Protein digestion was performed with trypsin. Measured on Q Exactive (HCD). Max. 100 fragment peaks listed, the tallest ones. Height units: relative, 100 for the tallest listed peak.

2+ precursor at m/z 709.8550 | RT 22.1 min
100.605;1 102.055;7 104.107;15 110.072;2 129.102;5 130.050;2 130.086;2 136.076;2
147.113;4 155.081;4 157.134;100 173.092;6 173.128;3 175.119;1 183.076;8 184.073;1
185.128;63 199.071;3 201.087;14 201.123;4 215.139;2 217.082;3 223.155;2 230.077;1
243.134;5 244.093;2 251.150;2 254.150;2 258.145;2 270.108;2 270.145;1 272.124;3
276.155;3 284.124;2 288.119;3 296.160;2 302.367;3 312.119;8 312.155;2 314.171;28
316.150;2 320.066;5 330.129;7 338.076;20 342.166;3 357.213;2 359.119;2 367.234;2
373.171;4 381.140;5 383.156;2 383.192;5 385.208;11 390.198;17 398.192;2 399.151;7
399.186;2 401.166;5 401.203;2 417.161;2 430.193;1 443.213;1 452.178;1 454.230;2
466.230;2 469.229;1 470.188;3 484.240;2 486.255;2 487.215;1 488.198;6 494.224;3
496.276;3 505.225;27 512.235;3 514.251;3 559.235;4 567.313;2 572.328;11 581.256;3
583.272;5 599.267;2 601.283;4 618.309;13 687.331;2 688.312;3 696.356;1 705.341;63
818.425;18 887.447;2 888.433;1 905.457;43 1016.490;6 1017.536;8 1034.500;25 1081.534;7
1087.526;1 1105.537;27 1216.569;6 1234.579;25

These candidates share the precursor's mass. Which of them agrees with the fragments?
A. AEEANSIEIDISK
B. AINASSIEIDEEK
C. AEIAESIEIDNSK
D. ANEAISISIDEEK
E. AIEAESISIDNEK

E - AIEAESISIDNEK.

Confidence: 0.99
Interpreted peaks:
m/z 102.055: immonium E
m/z 129.102: y1-H2O
m/z 130.086: y1-NH3
m/z 147.113: y1
m/z 157.134: a2
m/z 173.092: internal EA-CO
m/z 173.128: internal SI-CO
m/z 183.076: internal EA-H2O
m/z 185.128: b2
m/z 199.071: internal ES-H2O
m/z 201.087: internal EA
m/z 201.123: internal SI
m/z 215.139: internal IE-CO
m/z 217.082: internal ES
m/z 230.077: internal DN
m/z 243.134: internal IE
m/z 244.093: internal NE
m/z 258.145: y2-H2O
m/z 270.108: internal AES-H2O
m/z 276.155: y2
m/z 288.119: internal AES
m/z 296.160: b3-H2O
m/z 312.119: internal EAE-H2O
m/z 314.171: b3
m/z 316.150: internal SID
m/z 330.129: internal EAE
m/z 357.213: a4
m/z 359.119: internal DNE
m/z 373.171: y3-NH3
m/z 385.208: b4
m/z 390.198: y3
m/z 401.203: y7-NH3++
m/z 417.161: internal EAES
m/z 430.193: internal SIDN
m/z 443.213: internal IEAE
m/z 486.255: a5
m/z 487.215: y4-H2O
m/z 488.198: y4-NH3
m/z 505.225: y4
m/z 514.251: b5
m/z 583.272: b6-H2O
m/z 601.283: b6
m/z 618.309: y5
m/z 687.331: y6-H2O
m/z 688.312: y6-NH3
m/z 696.356: b7-H2O
m/z 705.341: y6
m/z 818.425: y7
m/z 887.447: y8-H2O
m/z 888.433: y8-NH3
m/z 905.457: y8
m/z 1016.490: y9-H2O
m/z 1034.500: y9
m/z 1087.526: y10-H2O
m/z 1105.537: y10
m/z 1216.569: y11-H2O
m/z 1234.579: y11